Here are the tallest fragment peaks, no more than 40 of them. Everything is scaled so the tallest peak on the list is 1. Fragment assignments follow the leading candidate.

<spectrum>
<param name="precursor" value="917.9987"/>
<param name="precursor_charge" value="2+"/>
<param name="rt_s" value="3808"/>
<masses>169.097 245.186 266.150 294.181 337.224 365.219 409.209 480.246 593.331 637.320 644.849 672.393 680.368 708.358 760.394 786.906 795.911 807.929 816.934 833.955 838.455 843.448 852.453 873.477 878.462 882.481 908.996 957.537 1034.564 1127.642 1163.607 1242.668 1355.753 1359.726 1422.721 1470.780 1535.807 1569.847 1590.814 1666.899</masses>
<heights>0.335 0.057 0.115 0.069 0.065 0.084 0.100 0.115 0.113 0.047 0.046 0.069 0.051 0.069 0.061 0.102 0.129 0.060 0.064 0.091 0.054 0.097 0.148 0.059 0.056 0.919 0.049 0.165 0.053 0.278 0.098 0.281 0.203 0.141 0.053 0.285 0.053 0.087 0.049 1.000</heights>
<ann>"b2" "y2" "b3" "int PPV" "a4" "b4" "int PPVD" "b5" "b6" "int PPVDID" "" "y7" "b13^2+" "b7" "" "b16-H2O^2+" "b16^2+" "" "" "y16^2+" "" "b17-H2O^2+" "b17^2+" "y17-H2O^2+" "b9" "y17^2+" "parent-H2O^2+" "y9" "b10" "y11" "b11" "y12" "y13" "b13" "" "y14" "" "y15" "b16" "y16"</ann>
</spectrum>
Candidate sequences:
#1 APPVDIDGIREPVSGSLL	almost certain
Mods: none | Precursor mass error: -0.4 ppm | Intensity explained: 93% | Bonds covered: 13 of 17 | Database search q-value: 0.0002 | Protein match: Photosystem II protein D1 (psbA, Q6YXN7) | Protein positions: 55-72 | Species: Physcomitrium patens

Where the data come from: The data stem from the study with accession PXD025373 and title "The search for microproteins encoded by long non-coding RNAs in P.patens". Taxonomy: Physcomitrium patens. Sample details: material: gametophore; extract: endogenous peptides. No protease was used to prepare these peptides. The instrument was Q Exactive HF, and the fragmentation method was HCD.